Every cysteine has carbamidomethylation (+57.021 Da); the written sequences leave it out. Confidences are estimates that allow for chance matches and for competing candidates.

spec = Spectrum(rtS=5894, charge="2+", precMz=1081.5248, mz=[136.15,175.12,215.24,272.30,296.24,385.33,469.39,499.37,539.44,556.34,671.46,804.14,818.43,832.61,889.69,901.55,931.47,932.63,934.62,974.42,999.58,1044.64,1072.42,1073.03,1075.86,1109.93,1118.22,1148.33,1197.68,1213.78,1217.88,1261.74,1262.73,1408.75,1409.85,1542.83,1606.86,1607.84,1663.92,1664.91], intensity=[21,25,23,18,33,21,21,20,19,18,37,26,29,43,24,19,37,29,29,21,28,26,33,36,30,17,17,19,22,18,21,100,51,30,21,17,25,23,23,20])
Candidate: ITVANGPTFGCILM(ox)SDFFR, confident
Monoisotopic mass: 2161.0336 Da
Share of listed intensity explained: 72%
Observed mass: 2161.035 Da
Residues the ladder does not order: I1-T2, V3-A4, P7-T8, G10-C11, S15-D16
Fragment annotation:
- 175.12: y1
- 215.24: b2
- 296.24: b3-H2O
- 385.33: b4
- 469.39: y3
- 499.37: b5
- 539.44: b6-NH3
- 556.34: b6
- 671.46: y5
- 804.14: y13^2
- 818.43: y6
- 832.61: y14^2
- 889.69: y15^2
- 901.55: b9
- 931.47: y7
- 974.42: y17^2
- 1044.64: y8
- 1072.42: p-H2O^2
- 1213.78: b12-H2O
- 1261.74: y10
- 1262.73: y10 13C
- 1408.75: y11
- 1409.85: y11 13C
- 1606.86: y13
- 1607.84: y13 13C
- 1663.92: y14
- 1664.91: y14 13C

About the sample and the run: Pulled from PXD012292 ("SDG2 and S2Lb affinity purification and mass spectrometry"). The sample analysed here came from Arabidopsis thaliana. Experimental condition: material: seedlings; time: 10 days old. Protease used: trypsin. These spectra were measured on Orbitrap Fusion. The fragment scans are low resolution (about ±0.5 m/z).